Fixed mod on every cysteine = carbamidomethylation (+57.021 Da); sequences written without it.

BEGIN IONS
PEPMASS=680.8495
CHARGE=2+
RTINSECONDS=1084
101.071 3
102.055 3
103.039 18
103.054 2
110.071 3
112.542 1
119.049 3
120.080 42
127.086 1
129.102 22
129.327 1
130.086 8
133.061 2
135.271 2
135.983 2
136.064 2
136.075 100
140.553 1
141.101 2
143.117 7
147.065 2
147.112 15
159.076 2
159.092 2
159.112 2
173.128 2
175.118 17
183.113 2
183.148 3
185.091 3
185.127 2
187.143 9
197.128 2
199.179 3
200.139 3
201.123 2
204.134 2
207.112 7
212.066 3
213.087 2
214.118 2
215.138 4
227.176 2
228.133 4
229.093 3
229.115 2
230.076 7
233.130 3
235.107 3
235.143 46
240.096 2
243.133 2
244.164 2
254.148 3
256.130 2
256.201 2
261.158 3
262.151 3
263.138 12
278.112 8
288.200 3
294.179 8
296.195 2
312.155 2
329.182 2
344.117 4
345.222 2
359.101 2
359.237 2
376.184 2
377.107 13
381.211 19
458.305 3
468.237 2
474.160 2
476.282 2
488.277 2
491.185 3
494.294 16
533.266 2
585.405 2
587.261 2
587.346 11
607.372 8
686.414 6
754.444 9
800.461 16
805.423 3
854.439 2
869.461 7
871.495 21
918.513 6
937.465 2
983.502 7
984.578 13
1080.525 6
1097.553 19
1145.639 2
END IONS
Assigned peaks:
* 102.06 = imm E
* 175.12 = y1
* 212.07 = b2-H2O
* 230.08 = b2
* 288.20 = y2
* 359.10 = b3-H2O
* 359.24 = y3
* 377.11 = b3
* 488.28 = y4
* 587.35 = y5
* 686.41 = y6
* 800.46 = y7
* 871.50 = y8
* 984.58 = y9
Peptide matches:
* DNM[Oxidation]LANVVEALR (near certain)
Explained intensity: 18%
Bonds covered: 10 of 11
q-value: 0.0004
Protein: Large ribosomal subunit protein uL16 (rpl10, Q54J69)
Organism: Dictyostelium discoideum
Neutral mass: 1359.684 Da
Another precursor seems to contribute: VYNNDFLLSFK, charge 2, m/z 680.35; its peaks: y1 147.11, b2 263.14, y2 294.18, y3 381.21, y4 494.29, y6 754.44, y9 1097.55

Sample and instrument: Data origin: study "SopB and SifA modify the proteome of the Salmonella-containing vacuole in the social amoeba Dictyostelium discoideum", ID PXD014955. The study's record names Dictyostelium discoideum and Salmonella enterica subsp. enterica serovar Typhimurium str. 14028S. The study asks how the Salmonella Typhimurium effectors SopB and SifA remodel the Salmonella-containing vacuole in the amoeba Dictyostelium discoideum. Fractions enriched in the vacuoles were isolated from amoebae infected with wild-type, sopB or sifA bacteria and analysed by gel-fractionated shotgun proteomics. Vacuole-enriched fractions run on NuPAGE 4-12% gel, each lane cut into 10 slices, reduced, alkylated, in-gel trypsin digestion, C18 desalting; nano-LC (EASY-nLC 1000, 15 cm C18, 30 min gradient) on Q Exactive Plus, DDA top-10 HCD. Sample details: fraction: gel slice 3. Cleavage enzyme: trypsin. Tandem mass spectra were obtained by HCD.